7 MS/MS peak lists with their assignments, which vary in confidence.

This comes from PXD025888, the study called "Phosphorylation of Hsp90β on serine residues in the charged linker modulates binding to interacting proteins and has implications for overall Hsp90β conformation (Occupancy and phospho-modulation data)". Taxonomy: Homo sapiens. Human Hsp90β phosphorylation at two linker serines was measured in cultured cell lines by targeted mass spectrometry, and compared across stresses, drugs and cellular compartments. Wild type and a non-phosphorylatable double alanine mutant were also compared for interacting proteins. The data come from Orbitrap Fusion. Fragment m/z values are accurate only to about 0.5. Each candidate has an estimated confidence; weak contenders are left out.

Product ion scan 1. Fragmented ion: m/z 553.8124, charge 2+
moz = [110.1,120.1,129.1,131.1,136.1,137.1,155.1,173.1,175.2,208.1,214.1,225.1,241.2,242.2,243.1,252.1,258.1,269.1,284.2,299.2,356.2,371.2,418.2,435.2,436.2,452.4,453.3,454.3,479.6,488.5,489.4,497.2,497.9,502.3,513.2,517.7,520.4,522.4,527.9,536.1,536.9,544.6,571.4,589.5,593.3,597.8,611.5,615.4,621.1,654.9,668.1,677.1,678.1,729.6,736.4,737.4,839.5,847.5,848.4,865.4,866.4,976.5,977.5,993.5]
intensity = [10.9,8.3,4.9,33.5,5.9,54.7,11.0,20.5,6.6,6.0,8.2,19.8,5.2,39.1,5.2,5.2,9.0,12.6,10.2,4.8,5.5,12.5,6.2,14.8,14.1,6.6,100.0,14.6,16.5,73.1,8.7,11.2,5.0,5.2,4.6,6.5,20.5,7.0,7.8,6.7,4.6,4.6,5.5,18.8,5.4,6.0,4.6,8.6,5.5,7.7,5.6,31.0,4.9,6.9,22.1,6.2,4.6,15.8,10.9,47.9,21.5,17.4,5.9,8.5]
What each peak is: {"y(1)": 155.1, "y(2)": 269.1, "y(3)": 356.2, "y(4)": 453.3, "y(5)": 589.5, "y(6)": 736.4, "y(7)": 865.4, "y(8)": 993.5, "b(2)": 242.2, "b(3)": 371.2, "y(1)-H2O": 137.1, "y(2)-NH3": 252.1, "y(4)-H2O": 435.2, "y(5)-H2O": 571.4, "y(7)-H2O": 847.5, "y(8)-NH3": 976.5, "b(2)-NH3": 225.1, "a(2)": 214.1, "Imm-F": 120.1, "y(4)+i": 454.3, "y(6)+i": 737.4, "y(7)+i": 866.4, "y(8)-NH3+i": 977.5}
Hits:
- IQEFK(+8)PSNK(+8) (confidence 0.99)
Precursor mass error: -0.0 ppm
Intensity explained: 52%

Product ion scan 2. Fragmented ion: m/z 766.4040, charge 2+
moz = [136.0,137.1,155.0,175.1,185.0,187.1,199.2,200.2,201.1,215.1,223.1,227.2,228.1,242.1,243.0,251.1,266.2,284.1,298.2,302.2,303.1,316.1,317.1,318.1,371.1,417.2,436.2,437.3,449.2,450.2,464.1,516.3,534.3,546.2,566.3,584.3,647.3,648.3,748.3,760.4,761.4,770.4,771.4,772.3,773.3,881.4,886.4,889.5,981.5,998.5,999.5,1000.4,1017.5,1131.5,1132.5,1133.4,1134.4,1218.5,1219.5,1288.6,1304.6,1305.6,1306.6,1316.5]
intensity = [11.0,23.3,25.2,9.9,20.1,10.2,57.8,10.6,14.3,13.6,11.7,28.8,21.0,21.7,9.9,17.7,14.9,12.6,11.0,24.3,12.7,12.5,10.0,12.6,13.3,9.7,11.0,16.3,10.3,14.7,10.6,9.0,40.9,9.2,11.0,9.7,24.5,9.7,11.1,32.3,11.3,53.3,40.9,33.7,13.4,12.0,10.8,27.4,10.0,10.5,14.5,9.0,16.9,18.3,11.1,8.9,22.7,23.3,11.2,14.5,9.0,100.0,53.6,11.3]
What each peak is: {"y(1)": 185.0, "y(2)": 242.1, "y(3)": 371.1, "y(4)": 534.3, "y(5)": 647.3, "y(6)": 760.4, "y(7)": 889.5, "y(8)": 1017.5, "y(9)": 1131.5, "y(9)^2": 566.3, "y(10)": 1218.5, "y(11)": 1305.6, "b(2)": 227.2, "b(9)": 998.5, "y(8)-H2O": 999.5, "y(11)-NH3": 1288.6, "b(9)-NH3": 981.5, "a(2)": 199.2, "Imm-Y": 136.0, "y(5)+i": 648.3, "y(6)+i": 761.4, "y(8)-H2O+i": 1000.4, "y(9)+i": 1132.5, "y(10)+i": 1219.5, "y(11)+i": 1306.6}
Hits:
- IISSNQELIYEGR(+10) (confidence 0.99)
Precursor mass error: +1.1 ppm
Intensity explained: 50%

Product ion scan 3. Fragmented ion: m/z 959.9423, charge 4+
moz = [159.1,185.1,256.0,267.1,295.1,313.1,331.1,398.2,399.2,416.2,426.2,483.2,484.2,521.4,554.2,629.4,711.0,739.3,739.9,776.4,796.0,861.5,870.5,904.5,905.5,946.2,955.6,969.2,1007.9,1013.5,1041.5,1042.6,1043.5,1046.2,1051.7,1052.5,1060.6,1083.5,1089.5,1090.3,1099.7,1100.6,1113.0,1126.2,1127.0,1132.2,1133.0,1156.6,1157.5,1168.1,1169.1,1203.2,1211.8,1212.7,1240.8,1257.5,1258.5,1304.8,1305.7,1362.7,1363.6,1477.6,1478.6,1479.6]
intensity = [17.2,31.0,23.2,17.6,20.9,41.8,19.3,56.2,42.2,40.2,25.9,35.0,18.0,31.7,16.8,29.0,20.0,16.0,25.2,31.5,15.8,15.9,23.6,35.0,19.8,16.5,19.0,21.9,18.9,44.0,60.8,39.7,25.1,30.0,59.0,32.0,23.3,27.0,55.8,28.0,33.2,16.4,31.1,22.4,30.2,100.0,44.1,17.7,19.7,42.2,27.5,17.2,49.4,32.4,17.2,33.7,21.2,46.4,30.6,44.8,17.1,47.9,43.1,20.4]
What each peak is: {"y(1)": 185.1, "y(3)": 399.2, "y(6)": 776.4, "y(7)": 904.5, "y(8)": 1041.5, "y(8)^2": 521.4, "y(9)": 1156.6, "y(10)": 1257.5, "y(11)^2": 711.0, "y(12)": 1477.6, "y(12)^2": 739.3, "y(13)^2": 796.0, "y(14)^2": 861.5, "y(16)^2": 969.2, "y(18)^2": 1099.7, "y(19)^2": 1168.1, "y(20)^2": 1211.8, "y(21)^2": 1304.8, "y(23)^3": 946.2, "y(25)^3": 1013.5, "y(26)^3": 1051.7, "y(27)^3": 1089.5, "y(28)^3": 1113.0, "y(29)^3": 1132.2, "b(4)": 331.1, "b(3)-H2O": 256.0, "b(4)-H2O": 313.1, "b(5)-H2O": 426.2, "b(7)-H2O": 554.2, "y(5) or y(10)^2": 629.4, "prec-H2O^4": 955.6, "Imm-W": 159.1, "y(7)+i": 905.5, "y(10)+i": 1258.5, "y(12)+i": 1478.6}
Hits:
- EGSGIGAIDSNLDWSHNFTNMLGYTDHQFTELTR(+10) (confidence 0.99)
Precursor mass error: -0.3 ppm
Intensity explained: 59%

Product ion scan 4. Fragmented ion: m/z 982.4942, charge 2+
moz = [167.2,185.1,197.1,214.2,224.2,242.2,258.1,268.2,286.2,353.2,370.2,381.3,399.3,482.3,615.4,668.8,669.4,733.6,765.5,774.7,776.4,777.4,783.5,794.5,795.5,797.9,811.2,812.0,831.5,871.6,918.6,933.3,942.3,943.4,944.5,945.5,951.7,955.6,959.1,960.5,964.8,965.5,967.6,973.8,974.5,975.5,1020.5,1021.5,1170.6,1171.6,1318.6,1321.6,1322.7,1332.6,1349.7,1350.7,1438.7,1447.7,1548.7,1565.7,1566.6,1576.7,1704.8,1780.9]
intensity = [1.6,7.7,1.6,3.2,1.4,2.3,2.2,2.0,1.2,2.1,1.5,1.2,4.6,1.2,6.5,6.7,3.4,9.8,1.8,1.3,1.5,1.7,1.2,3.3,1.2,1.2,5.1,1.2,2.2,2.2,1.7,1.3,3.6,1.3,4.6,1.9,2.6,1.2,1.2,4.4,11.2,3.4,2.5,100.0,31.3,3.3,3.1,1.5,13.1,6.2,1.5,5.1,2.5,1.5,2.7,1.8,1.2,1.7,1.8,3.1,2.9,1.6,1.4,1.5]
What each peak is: {"y(1)": 185.1, "y(2)": 286.2, "y(3)": 399.3, "y(5)": 615.4, "y(7)": 831.5, "y(8)": 944.5, "y(10)": 1170.6, "y(11)^2": 668.8, "y(12)^2": 733.6, "b(2)": 242.2, "b(3)": 370.2, "b(6)": 794.5, "b(8)": 1020.5, "b(11)": 1349.7, "b(13)": 1565.7, "y(2)-H2O": 268.2, "b(2)-H2O": 224.2, "b(3)-NH3": 353.2, "b(4)-NH3": 482.3, "b(6)-H2O": 776.4, "b(6)-NH3": 777.4, "a(2)": 214.2, "a(11)": 1321.6, "prec-H2O^2": 973.8, "b(6)+i": 795.5, "y(8)+i": 945.5, "b(8)+i": 1021.5, "y(10)+i": 1171.6, "b(11)+i": 1350.7, "b(13)+i": 1566.6}
Hits:
- QLQEER(+10)PELSESELTR(+10) (confidence 0.99)
Precursor mass error: -1.2 ppm
Intensity explained: 66%

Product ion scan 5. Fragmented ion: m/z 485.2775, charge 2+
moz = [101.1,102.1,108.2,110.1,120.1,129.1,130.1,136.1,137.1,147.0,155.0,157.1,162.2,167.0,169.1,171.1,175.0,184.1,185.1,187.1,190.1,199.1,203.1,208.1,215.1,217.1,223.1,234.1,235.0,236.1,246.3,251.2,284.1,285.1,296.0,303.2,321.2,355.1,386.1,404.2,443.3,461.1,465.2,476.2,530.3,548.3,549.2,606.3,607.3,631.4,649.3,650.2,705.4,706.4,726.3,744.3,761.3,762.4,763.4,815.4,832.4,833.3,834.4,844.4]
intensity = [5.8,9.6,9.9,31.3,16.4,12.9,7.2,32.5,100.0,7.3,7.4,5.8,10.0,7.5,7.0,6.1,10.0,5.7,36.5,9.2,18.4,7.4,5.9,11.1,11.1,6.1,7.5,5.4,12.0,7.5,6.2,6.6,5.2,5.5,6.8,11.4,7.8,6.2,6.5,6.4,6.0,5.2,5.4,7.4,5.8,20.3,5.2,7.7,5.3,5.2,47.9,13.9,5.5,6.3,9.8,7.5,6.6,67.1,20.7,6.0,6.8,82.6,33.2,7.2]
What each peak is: {"y(1)": 185.1, "y(3)": 461.1, "y(4)": 548.3, "y(5)": 649.3, "y(6)": 762.4, "y(7)": 833.3, "b(2)": 208.1, "b(3)": 321.2, "y(3)-H2O": 443.3, "y(4)-H2O": 530.3, "y(5)-H2O": 631.4, "y(6)-H2O": 744.3, "y(7)-H2O": 815.4, "b(2)-H2O": 190.1, "b(3)-H2O": 303.2, "b(4)-H2O": 404.2, "prec-H2O^2": 476.2, "Imm-F": 120.1, "y(4)+i": 549.2, "y(5)+i": 650.2, "y(6)+i": 763.4, "y(7)+i": 834.4}
Hits:
- K(+8)ALTSFER(+10) (confidence 0.99)
Precursor mass error: -0.6 ppm
Intensity explained: 49%

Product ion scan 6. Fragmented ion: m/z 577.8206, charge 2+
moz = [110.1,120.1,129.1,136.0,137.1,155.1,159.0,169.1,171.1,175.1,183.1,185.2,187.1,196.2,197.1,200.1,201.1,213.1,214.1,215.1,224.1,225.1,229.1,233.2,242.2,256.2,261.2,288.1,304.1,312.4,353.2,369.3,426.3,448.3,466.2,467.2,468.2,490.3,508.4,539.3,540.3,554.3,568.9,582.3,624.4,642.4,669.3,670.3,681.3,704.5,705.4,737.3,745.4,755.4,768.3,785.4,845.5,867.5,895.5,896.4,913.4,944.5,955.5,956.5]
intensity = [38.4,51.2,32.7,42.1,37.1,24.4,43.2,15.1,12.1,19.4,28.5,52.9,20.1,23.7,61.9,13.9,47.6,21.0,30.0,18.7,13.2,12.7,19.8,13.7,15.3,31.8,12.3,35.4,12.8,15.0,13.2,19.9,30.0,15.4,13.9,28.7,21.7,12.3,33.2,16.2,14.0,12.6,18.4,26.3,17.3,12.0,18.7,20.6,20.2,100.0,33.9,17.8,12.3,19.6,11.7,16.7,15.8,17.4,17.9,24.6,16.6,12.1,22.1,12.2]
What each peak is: {"y(1)": 155.1, "y(2)": 256.2, "y(3)": 369.3, "y(4)": 426.3, "y(5)": 539.3, "y(6)": 670.3, "y(7)": 785.4, "y(8)": 913.4, "b(2)": 242.2, "y(8)-H2O": 895.5, "y(8)-NH3": 896.4, "b(2)-H2O": 224.1, "b(3)-NH3": 353.2, "b(4)-H2O": 467.2, "a(2)": 214.1, "b(7)-H2O or y(7)-NH3": 768.3, "prec-H2O^2": 568.9}
Hits:
- QIQDMLGLTK(+8) (confidence 0.99)
Precursor mass error: +0.9 ppm
Intensity explained: 23%

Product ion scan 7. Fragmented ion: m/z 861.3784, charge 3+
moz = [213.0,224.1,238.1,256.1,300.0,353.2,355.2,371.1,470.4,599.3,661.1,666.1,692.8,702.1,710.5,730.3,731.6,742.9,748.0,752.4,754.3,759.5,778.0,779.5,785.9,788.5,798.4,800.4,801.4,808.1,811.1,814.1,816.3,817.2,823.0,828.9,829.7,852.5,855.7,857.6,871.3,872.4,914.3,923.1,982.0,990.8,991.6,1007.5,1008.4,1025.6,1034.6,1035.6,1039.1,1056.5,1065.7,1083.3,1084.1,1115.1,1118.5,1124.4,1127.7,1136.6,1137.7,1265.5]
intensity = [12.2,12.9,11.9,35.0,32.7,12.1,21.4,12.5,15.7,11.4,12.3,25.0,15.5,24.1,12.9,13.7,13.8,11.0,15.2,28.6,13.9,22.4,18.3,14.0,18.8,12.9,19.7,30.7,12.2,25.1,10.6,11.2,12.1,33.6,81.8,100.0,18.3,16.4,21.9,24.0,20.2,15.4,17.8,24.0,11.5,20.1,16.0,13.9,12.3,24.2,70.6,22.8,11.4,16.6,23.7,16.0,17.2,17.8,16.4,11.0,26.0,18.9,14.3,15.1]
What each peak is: {"y(2)": 256.1, "y(3)": 355.2, "y(4)": 470.4, "y(5)": 599.3, "y(7)": 800.4, "y(8)": 871.3, "y(9)": 1007.5, "y(10)": 1136.6, "y(12)^2": 702.1, "y(13)^2": 759.5, "b(13)^2": 788.5, "y(2)-H2O": 238.1, "y(18)-H3PO4^2": 1034.6, "y(20)-H3PO4^2": 1127.7, "b(19)-H3PO4^2": 1065.7, "b(3)-H2O or y(5)^2": 300.0, "prec-H3PO4^3": 828.9, "prec-H2O^3": 855.7, "y(7)+i": 801.4, "y(10)+i": 1137.7}
Hits:
- ETSVS(ph)K(+8)EDTDHEEK(+8)ASNEDVTK(+8) (confidence 0.70)
- ETSVSK(+8)EDT(ph)DHEEK(+8)ASNEDVTK(+8) (confidence 0.20)
- ETS(ph)VSK(+8)EDTDHEEK(+8)ASNEDVTK(+8) (confidence 0.05)
Localization is not certain.